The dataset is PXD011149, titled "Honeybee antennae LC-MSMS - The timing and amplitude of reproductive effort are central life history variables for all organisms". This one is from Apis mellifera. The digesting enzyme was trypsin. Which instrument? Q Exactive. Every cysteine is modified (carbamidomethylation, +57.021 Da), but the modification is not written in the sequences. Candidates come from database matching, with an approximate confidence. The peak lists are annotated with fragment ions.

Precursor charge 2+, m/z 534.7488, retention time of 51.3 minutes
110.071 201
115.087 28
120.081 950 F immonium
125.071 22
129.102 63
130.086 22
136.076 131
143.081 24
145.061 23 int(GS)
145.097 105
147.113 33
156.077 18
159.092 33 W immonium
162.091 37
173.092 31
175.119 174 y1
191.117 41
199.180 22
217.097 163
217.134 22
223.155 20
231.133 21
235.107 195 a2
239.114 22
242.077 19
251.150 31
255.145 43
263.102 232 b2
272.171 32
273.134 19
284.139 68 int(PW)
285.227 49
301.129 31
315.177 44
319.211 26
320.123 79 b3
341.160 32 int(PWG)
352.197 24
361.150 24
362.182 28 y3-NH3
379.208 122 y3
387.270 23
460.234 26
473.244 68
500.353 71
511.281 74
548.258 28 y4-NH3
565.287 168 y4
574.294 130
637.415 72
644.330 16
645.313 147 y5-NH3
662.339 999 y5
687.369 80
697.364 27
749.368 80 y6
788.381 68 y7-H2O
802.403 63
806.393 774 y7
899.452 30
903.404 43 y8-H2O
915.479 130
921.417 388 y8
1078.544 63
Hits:
  FDGSPWGFR - almost certain, 99%
PTMs: none | Chemical formula: C51H65N13O13 | Calculated monoisotopic mass: 1067.4825 Da | Precursor mass error: +0.5 ppm | Share of listed intensity explained: 67% | Bond coverage: 7 of 8 | Source protein: Titin isoform X2 (LOC410204, A0A7M7MPX0) | Residues: 12-20